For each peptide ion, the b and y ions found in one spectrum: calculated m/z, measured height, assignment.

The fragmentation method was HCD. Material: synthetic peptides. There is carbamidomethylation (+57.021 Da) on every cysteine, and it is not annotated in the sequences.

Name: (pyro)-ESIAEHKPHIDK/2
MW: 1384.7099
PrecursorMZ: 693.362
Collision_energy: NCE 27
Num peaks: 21
147.11 32 y1
262.14 38 y2
312.16 17 b3
375.22 21 y3
383.19 17 b4
437.75 29 y7++
502.27 6 y8++
506.25 13 b9++
512.28 7 y4
537.79 15 y9++
562.80 34 b10++
609.34 79 y5
620.31 100 b11++
649.29 32 b6
737.43 28 y6
777.39 53 b7
874.49 32 y7
1003.53 8 y8
1011.50 16 b9
1124.58 22 b10
1239.61 13 b11

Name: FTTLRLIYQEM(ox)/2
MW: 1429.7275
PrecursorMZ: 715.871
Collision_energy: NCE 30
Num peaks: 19
166.05 95 y1
249.12 13 b2
295.10 60 y2
350.17 2 b3
366.72 4 b6++
423.15 18 y3
568.83 3 b9++
586.22 29 y4
619.36 27 b5
699.30 3 y5
732.44 27 b6
845.52 100 b7
968.49 8 y7
1008.59 62 b8
1081.57 5 y8
1136.65 72 b9
1182.62 19 y9
1265.69 36 b10
1283.67 4 y10

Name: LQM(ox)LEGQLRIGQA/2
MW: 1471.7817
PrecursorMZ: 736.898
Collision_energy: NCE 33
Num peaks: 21
218.11 5 y2
242.15 83 b2
275.14 5 y3
388.22 5 y4
389.19 51 b3
502.27 8 b4
543.29 4 b9++
544.32 31 y5
616.33 2 y11++
631.31 4 b5
657.40 27 y6
680.36 3 y12++
688.33 2 b6
785.46 11 y7
816.39 1 b7
842.48 100 y8
971.53 82 y9
1084.61 60 y10
1198.66 2 b10
1231.65 36 y11
1255.68 2 b11

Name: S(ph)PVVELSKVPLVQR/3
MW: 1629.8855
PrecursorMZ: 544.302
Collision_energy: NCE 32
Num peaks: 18
175.12 8 y1
303.18 2 y2
306.70 42 y5++
356.23 4 y6++
364.13 3 b3
402.25 10 y3
515.33 9 y4
520.33 4 y9++
584.86 9 y10++
612.38 100 y5
634.39 24 y11++
683.92 9 y12++
711.45 12 y6
732.45 5 y13++
839.55 3 y7
926.58 6 y8
1039.66 2 y9
1168.70 1 y10

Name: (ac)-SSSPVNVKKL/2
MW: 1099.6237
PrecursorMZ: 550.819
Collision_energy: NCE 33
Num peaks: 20
132.10 7 y1
217.08 6 b2
260.20 41 y2
304.11 10 b3
350.74 3 y6++
388.29 30 y3
399.27 100 y7++
401.17 5 b4
442.78 27 y8++
486.30 13 y9++
487.36 10 y4
500.24 4 b5
601.40 26 y5
614.28 2 b6
700.47 12 y6
713.35 4 b7
797.52 65 y7
884.56 9 y8
969.54 1 b9
971.59 5 y9

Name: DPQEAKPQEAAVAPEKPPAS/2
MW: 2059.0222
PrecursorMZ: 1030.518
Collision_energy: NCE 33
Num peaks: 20
213.09 1 b2
274.14 12 y3
341.15 4 b3
371.19 100 y4
470.19 14 b4
499.29 6 y5
541.23 17 b5
583.28 2 b11++
668.33 1 b13++
669.32 3 b6
725.38 11 y7
796.42 5 y8
893.95 2 b17++
894.43 2 b8
973.00 6 y19++
1023.47 1 b9
1165.55 2 b11
1264.62 3 b12
1335.65 3 b13
1391.72 3 y14

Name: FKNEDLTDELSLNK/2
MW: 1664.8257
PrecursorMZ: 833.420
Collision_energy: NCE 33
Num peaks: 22
147.11 12 y1
261.16 36 y2
374.24 15 y3
390.21 19 b3
461.27 33 y4
482.22 2 b8++
519.26 15 b4
574.36 12 y5
634.28 6 b5
638.82 2 y11++
703.40 12 y6
747.37 7 b6
759.89 7 y13++
818.43 11 y7
848.41 3 b7
919.47 22 y8
963.44 4 b8
1032.56 11 y9
1092.48 7 b9
1147.58 23 y10
1205.57 1 b10
1276.63 100 y11

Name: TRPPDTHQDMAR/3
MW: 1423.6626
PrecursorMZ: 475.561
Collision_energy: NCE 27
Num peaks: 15
175.12 6 y1
246.16 5 y2
258.16 8 b2
377.20 8 y3
379.17 24 y6++
403.20 15 b7++
429.70 100 y7++
467.23 8 b8++
492.22 23 y4
524.74 10 b9++
567.29 89 b5
584.26 27 y10++
620.28 60 y5
668.34 19 b6
805.40 9 b7